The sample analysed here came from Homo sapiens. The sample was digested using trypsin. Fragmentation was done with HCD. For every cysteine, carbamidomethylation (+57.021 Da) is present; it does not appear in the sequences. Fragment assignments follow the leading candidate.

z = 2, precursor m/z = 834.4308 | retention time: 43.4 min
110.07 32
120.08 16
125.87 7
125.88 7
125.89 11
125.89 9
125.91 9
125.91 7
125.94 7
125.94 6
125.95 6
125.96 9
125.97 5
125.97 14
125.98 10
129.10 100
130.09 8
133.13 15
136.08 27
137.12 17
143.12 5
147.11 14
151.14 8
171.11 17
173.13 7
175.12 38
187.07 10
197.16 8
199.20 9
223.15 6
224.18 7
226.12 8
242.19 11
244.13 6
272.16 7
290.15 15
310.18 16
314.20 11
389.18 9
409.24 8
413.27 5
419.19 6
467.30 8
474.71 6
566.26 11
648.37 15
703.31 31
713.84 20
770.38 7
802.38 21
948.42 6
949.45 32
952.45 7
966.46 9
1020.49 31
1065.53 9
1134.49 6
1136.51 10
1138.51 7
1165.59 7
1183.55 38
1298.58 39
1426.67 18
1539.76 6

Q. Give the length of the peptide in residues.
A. 13 residues.

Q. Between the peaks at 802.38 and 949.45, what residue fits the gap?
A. Peak-to-peak difference 147.07; matches phenylalanine (F), residue mass 147.07.

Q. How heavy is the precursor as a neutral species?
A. 1666.847 Da, obtained as 2 × (m/z − 1.00728).

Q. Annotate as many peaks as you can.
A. 175.12 [y1], 290.15 [y2], 419.19 [y3], 566.26 [y4], 703.31 [y5], 802.38 [y6], 949.45 [y7], 1020.49 [y8], 1183.55 [y9], 1298.58 [y10], 1426.67 [y11], 713.84 [y11(2+)], 1539.76 [y12], 770.38 [y12(2+)], 242.19 [b2], 648.37 [b5], 224.18 [b2-18], 467.30 [b4-18], 244.13 [internal-KD], 110.07 [imm. H], 120.08 [imm. F], 136.08 [imm. Y]

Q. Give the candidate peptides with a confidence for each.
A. KLKDYAFVHFEDR (confidence 99%)

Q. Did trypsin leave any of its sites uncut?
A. Uncut after K1 and K3; total 2.

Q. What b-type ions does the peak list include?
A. b2 and b5.